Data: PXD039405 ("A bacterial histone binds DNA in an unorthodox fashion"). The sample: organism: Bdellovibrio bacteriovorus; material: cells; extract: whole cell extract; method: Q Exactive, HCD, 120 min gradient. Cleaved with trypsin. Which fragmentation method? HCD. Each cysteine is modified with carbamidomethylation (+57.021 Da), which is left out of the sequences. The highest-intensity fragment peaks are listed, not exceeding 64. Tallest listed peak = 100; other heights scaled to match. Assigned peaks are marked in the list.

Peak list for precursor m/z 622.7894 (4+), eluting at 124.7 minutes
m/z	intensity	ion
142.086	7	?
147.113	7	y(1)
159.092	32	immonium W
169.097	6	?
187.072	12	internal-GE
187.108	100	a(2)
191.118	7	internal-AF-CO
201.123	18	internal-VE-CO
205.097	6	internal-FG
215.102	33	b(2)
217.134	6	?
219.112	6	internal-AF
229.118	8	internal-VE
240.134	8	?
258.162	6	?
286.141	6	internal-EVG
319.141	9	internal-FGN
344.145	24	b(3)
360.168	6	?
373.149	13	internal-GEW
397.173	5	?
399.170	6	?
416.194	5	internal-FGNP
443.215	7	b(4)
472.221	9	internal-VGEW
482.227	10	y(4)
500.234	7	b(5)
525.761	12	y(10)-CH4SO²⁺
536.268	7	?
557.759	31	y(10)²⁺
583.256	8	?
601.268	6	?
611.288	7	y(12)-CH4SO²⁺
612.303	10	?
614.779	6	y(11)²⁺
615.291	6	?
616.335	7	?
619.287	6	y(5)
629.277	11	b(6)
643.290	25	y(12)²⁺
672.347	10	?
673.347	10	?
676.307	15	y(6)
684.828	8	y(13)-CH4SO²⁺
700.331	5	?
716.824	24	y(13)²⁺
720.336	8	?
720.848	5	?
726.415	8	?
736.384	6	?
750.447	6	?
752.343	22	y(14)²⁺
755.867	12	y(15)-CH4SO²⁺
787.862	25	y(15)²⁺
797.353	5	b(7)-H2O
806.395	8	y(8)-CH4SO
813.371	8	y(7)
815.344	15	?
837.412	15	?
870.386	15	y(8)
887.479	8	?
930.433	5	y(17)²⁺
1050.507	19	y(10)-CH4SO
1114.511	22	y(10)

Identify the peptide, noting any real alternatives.
DVEVGEWVAAFGNPFGHGHSM(ox)TK (99%)